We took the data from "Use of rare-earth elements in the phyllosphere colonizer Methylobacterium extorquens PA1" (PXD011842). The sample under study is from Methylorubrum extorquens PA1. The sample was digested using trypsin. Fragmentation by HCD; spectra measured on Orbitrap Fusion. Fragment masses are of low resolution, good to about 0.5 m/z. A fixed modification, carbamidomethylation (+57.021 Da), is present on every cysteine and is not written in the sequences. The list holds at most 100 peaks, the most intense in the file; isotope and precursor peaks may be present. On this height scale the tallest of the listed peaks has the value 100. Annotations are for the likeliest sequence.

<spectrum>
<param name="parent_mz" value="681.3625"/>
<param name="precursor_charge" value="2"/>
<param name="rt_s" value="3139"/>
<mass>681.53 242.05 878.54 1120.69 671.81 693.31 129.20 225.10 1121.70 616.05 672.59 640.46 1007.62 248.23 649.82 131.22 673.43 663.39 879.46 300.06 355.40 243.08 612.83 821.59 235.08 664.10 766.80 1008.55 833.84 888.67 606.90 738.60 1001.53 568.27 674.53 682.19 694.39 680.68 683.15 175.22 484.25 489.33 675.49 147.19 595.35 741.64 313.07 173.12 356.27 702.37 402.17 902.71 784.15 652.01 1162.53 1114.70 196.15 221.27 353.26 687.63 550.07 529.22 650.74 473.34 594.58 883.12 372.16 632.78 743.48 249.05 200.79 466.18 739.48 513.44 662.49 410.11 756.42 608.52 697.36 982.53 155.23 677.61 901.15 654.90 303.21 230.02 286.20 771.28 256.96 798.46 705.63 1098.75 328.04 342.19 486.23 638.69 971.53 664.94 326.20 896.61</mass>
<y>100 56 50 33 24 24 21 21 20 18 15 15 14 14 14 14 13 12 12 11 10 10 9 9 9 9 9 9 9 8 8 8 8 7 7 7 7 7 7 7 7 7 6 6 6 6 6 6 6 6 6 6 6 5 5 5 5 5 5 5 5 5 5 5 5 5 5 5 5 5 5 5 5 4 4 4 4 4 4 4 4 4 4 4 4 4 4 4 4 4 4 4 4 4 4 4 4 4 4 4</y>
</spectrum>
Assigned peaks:
  175.22 y1
  225.10 b2-NH3
  242.05 b2
  286.20 y2-NH3
  303.21 y2
  355.40 b3
  402.17 y3
  484.25 b4
  489.33 y4
  513.44 a5
  616.05 y11-H2O++
  693.31 y6
  694.39 y6 iso1
  821.59 y7
  878.54 y8
  879.46 y8 iso1
  1007.62 y9
  1008.55 y9 iso1
  1120.69 y10
  1121.70 y10 iso1
Sequence: LQLEGQGFSVQR
Assignment confidence: 0.99
Modified residues: none | Monoisotopic mass: 1360.7099 Da | Matched intensity: 34% | Bonds covered: 9 of 11 | Protein: histidine kinase (KEC54_15900, A0A1P8QT96)